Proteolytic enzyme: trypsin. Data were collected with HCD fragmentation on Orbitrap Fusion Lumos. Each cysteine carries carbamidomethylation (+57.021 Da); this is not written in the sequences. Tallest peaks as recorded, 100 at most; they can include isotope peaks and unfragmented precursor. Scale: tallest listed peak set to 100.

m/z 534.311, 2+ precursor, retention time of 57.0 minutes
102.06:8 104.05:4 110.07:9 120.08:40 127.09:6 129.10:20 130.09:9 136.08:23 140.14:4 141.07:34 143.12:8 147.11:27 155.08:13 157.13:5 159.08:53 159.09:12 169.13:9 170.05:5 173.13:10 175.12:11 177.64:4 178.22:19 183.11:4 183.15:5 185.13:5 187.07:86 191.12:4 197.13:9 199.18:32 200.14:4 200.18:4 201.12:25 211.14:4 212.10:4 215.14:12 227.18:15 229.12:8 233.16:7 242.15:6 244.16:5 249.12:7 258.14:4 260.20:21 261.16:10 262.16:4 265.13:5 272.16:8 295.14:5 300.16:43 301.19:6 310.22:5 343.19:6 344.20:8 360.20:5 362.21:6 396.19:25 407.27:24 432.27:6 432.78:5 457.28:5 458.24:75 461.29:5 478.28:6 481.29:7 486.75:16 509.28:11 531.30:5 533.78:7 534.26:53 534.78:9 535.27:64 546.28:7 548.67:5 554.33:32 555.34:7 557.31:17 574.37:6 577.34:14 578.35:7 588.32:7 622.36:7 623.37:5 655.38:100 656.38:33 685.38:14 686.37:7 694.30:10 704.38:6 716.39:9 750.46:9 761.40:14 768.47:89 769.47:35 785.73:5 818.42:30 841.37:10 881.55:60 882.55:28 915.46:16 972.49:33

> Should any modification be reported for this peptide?
The answer is no.

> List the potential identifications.
* GELLTFFLK (99%)

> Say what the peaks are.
{"102.06": "imm E", "120.08": "imm F", "129.10": "y1-H2O", "130.09": "y1-NH3", "147.11": "y1", "159.08": "a2", "187.07": "b2", "197.13": "internal-LT-H2O", "199.18": "internal-LL-CO", "200.18": "internal-LL-CO isotope", "215.14": "internal-LT", "227.18": "internal-LL", "233.16": "internal-FL-CO", "249.12": "internal-TF", "260.20": "y2", "261.16": "internal-FL", "262.16": "internal-FL isotope", "272.16": "a3", "295.14": "internal-FF", "300.16": "b3", "344.20": "internal-LTF-H2O", "362.21": "internal-LTF", "396.19": "internal-TFF", "407.27": "y3", "432.27": "y7-H2O++", "432.78": "y7-H2O++ isotope", "509.28": "internal-LTFF", "554.33": "y4", "555.34": "y4 isotope", "655.38": "y5", "656.38": "y5 isotope", "750.46": "y6-H2O", "768.47": "y6", "769.47": "y6 isotope", "881.55": "y7", "882.55": "y7 isotope"}

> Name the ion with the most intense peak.
You are looking at y5 at m/z 655.38, which corresponds to the last 5 residues (TFFLK), charge 1+.

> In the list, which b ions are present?
b2 and b3.

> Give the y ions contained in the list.
y1, y2, y3, y4, y5, y6 and y7.